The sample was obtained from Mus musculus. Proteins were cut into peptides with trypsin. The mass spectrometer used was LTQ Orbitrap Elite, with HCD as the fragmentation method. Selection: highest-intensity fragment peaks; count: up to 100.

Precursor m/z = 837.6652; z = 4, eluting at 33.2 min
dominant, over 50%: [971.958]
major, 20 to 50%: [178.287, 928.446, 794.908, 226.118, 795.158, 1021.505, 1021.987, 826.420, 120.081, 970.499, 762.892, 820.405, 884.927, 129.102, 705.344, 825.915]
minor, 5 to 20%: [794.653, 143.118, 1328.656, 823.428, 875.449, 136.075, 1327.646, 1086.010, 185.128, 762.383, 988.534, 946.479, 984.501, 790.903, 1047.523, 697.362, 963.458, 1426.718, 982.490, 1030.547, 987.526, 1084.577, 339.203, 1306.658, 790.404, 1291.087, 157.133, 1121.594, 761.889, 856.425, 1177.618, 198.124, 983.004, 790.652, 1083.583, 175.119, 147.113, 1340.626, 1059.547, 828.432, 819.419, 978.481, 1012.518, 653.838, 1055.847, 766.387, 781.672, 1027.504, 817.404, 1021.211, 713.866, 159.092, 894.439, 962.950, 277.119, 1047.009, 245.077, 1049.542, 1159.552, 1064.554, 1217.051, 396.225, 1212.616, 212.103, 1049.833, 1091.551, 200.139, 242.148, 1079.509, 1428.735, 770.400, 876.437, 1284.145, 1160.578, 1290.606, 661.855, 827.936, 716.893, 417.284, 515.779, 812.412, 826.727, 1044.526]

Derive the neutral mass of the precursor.
3346.632 Da [(m/z − 1.00728) × 4].

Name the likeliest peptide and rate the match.
IAENLKVFDFEVSSEDMATLLSYNRNWR (0.99)

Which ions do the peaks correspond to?
971.958 y16²⁺, 928.446 y15²⁺, 1021.505 y17²⁺, 120.081 Imm-F, 762.892 y12²⁺, 820.405 y13²⁺, 884.927 y14²⁺, 136.075 Imm-Y, 1086.010 y18²⁺, 185.128 b2, 790.903 b14²⁺+i, 697.362 y11²⁺, 963.458 y16-NH3²⁺, 1030.547 b9, 1306.658 b11, 790.404 b14²⁺, 157.133 a2, 1177.618 b10, 175.119 y1, 653.838 b11²⁺, 159.092 Imm-W, 962.950 y16-H2O²⁺, 1159.552 y19²⁺, 1217.051 y20²⁺, 1091.551 y8-NH3, 1160.578 b10-NH3, 1290.606 y21²⁺, 661.855 y10²⁺, 515.779 b9²⁺
Probable co-eluting peptide: GLPQLGTLGAGNHYAEIQVVDEIFNEYAAKK [z=4] - 147.113 y1, 396.225 b4, 417.284 y4, 823.428 y7, 970.499 y8, 1083.583 y9, 1327.646 y11, 1426.718 y12